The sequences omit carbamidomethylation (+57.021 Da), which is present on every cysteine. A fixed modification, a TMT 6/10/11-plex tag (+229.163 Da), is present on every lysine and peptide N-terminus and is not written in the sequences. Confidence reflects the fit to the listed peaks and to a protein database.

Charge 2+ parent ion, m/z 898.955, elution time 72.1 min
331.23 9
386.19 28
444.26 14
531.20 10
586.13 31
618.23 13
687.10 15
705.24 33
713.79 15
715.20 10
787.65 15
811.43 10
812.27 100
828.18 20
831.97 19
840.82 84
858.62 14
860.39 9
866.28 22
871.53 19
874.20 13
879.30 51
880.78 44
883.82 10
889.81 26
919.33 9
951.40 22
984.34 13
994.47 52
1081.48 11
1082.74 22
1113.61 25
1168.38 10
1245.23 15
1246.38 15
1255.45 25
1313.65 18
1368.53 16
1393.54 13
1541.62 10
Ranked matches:
  TISSSPS(+79.97)IESLPGGR (prob. 80%)
  TISSS(+79.97)PSIESLPGGR (prob. 15%)
These differ only in where the modification sits.
Organism: Mus musculus
Peak labels (best match):
386.19,y4
586.13,y6 +SL
715.20,y7 +E
828.18,y8 +I
331.23,b1 +T
444.26,b2 +I
531.20,b3 +S
618.23,b4 +S
705.24,b5 +S
811.43,y8-NH3
994.47,y10-H3PO4
1081.48,y11-H3PO4
1168.38,y12-H3PO4
1255.45,y13-H3PO4
1368.53,y14-H3PO4
871.53,b7-H3PO4
951.40,b7-H2O
984.34,b8-H3PO4
1113.61,b9-H3PO4
1313.65,b11-H3PO4
1393.54,b11-H2O
889.81,precursor-H2O 2+

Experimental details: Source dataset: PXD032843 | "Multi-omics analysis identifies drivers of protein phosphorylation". The sample analysed here came from Mus musculus. Recorded for this sample: strain: Collaborative Cross strains (mixed in multiplex); material: liver; treatment: fasted 6 hours; extract: Fe-NTA phosphopeptide enrichment; multiplexed samples: male and female mice of 58 Collaborative Cross strains plus pooled reference. Proteolysis was carried out with trypsin. Fragmented using CID. Low-resolution MS/MS; allow 0.5 m/z on fragment masses.